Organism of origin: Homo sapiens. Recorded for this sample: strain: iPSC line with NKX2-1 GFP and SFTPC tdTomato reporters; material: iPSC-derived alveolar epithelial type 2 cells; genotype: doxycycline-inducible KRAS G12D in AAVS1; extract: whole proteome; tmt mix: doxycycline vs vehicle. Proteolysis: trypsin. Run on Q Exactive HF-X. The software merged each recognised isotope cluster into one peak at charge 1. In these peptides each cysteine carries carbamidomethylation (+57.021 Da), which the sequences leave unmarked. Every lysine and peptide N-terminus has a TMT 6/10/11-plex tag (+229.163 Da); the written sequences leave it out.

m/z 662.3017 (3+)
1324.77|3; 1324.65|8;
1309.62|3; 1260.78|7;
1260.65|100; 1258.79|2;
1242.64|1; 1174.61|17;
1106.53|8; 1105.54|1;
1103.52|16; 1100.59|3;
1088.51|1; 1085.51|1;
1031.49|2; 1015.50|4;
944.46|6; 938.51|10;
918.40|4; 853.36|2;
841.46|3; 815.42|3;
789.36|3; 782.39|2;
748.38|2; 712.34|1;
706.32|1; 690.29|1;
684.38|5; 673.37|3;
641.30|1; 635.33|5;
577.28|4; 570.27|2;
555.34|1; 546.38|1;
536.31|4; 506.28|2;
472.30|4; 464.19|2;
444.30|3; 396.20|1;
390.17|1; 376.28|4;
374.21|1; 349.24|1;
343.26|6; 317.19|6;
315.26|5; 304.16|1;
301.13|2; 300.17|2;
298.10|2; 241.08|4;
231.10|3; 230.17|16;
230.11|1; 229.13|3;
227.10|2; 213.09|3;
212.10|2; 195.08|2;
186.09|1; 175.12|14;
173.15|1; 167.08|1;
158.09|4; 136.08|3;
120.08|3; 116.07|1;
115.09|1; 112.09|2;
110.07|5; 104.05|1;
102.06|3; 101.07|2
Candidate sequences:
#1 FEEFQTDM[Oxidation]AAHEER 90%
PTMs: oxidation on M8
Calculated mass: 1983.8835 Da
From protein: Spectrin alpha chain, non-erythrocytic 1 (SPTAN1, Q13813)
Residues: 191-204
Order taken from the database: F1-E2, Q5-M8, H11-E12
Peaks accounted for:
mz,ion
175.12,y1 +R
304.16,y2 +E
570.27,y4 +HE
641.30,y5 +A
712.34,y6 +A
506.28,b2 +FE
635.33,b3 +E
782.39,b4 +F
158.09,y1-NH3
349.24,a1
101.07,Imm-Q
102.06,Imm-E
104.05,Imm-M
110.07,Imm-H
112.09,Imm-R-NH3
120.08,Imm-F
230.17,cleaved tag